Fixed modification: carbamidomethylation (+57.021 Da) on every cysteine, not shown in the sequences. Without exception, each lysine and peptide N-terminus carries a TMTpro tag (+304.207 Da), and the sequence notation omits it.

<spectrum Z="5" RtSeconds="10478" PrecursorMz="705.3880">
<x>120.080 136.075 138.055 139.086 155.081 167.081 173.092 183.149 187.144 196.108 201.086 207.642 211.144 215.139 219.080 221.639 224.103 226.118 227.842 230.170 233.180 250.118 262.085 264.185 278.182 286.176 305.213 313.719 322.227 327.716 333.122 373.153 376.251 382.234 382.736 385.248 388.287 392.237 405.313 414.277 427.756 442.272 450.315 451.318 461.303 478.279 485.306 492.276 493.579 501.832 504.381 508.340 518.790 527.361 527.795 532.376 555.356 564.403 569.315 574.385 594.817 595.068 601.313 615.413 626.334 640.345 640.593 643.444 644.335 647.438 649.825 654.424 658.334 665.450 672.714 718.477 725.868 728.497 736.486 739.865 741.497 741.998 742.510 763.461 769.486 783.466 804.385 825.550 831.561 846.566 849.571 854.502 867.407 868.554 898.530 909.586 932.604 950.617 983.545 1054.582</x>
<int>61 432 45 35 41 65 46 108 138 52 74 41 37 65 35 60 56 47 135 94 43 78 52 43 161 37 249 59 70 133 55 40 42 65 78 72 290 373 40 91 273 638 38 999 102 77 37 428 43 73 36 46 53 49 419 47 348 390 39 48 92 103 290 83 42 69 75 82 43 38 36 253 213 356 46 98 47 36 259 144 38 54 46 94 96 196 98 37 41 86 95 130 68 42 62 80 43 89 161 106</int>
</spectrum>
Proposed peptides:
1) HIVEAEAM[Oxidation]NYEGS[Phospho]PIKVTLATLK (0.99)
Modifications: oxidation on M8 and phosphorylation on S13
Molecular formula: C136[13C]21H260N31[15N]6O48PS
Theoretical neutral mass: 3521.9026 Da
Backbone bonds with an ion: 19 of 22
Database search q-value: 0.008
Organism: Homo sapiens
Termini: one end was not made by the enzyme
Stretches of unproven order: G12-S13, P14-I15, K16-V17
Assignments: [(136.075, "imm. Y"), (155.081, "int AT-H2O"), (173.092, "int AT"), (183.149, "int PI-CO"), (187.144, "int TL-CO"), (201.086, "int EA"), (211.144, "int PI"), (215.139, "int TL"), (219.080, "int AM[Oxidation]"), (221.639, "b1++"), (262.085, "int M[Oxidation]N"), (278.182, "b2++"), (286.176, "int TLA"), (305.213, "intact tag"), (327.716, "b3++"), (333.122, "int AM[Oxidation]N"), (392.237, "b4++"), (414.277, "a1"), (427.756, "b5++"), (442.272, "b1"), (451.318, "y1"), (492.276, "b6++"), (504.381, "int KV-CO"), (518.790, "b7-H2O++"), (527.361, "a2"), (527.795, "b7++"), (532.376, "int KV"), (555.356, "b2"), (564.403, "y2"), (601.313, "b8++"), (643.444, "int PIK"), (647.438, "y3-H2O"), (649.825, "b9-NH3++"), (654.424, "b3"), (658.334, "b9++"), (665.450, "y3"), (718.477, "y4-H2O"), (736.486, "y4"), (739.865, "b10++"), (741.497, "y8++"), (741.998, "y8++ isotope"), (742.510, "int PIKV"), (783.466, "b4"), (804.385, "b11++"), (831.561, "y5-H2O"), (846.566, "y10++"), (849.571, "y5"), (854.502, "b5"), (867.407, "b13-H3PO4++"), (909.586, "y12-H3PO4++"), (932.604, "y6-H2O"), (950.617, "y6"), (983.545, "b6"), (1054.582, "b7")]

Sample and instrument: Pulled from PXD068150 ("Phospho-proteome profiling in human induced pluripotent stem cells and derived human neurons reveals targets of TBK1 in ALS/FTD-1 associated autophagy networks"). Species of origin: Homo sapiens. Experimental condition: method: TMTpro 18-plex, Orbitrap HCD MS2. Digestion was done with trypsin. MS2 fragmentation method: HCD.